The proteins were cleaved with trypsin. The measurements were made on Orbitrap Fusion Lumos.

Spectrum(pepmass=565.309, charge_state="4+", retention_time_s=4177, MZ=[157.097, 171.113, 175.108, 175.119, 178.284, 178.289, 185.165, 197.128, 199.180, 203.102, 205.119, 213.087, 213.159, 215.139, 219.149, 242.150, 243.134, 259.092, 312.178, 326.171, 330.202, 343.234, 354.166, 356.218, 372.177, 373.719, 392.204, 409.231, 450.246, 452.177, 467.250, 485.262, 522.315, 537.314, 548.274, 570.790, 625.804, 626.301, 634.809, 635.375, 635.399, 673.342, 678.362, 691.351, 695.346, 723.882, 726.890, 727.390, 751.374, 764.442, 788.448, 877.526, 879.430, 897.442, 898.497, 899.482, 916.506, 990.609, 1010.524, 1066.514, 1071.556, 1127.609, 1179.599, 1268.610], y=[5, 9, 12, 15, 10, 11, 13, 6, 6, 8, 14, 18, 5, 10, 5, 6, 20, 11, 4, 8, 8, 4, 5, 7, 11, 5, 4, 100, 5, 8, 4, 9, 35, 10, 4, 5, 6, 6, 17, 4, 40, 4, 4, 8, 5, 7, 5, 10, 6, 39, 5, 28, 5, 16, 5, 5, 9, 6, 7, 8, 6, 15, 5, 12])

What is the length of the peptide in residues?
19 residues in total.

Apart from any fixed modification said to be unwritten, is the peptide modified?
None to report.

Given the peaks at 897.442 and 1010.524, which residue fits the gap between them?
Taking the difference yields 113.082, in agreement with leucine or isoleucine (L/I), residue mass 113.084.

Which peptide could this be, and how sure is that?
TTNTHTLQIEEILELLPHR (prob. 99%)

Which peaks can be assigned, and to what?
175.108,a_2
175.119,y_1
197.128,internal-TL-H2O
203.102,b_2
205.119,y_3²⁺
215.139,internal-TL
242.150,internal-LQ
243.134,internal-IE
259.092,internal-EE
312.178,y_2
354.166,internal-IEE-H2O
356.218,internal-EIL
372.177,internal-IEE
373.719,y_6-H2O²⁺
392.204,y_3-NH3
409.231,y_3
485.262,internal-IEEI
522.315,y_4
625.804,b_11-H2O²⁺
626.301,b_11-NH3²⁺
634.809,b_11²⁺
635.399,y_5
691.351,b_12²⁺
751.374,b_7-H2O
764.442,y_6
877.526,y_7
879.430,b_8-H2O
897.442,b_8
990.609,y_8
1010.524,b_9
1268.610,b_11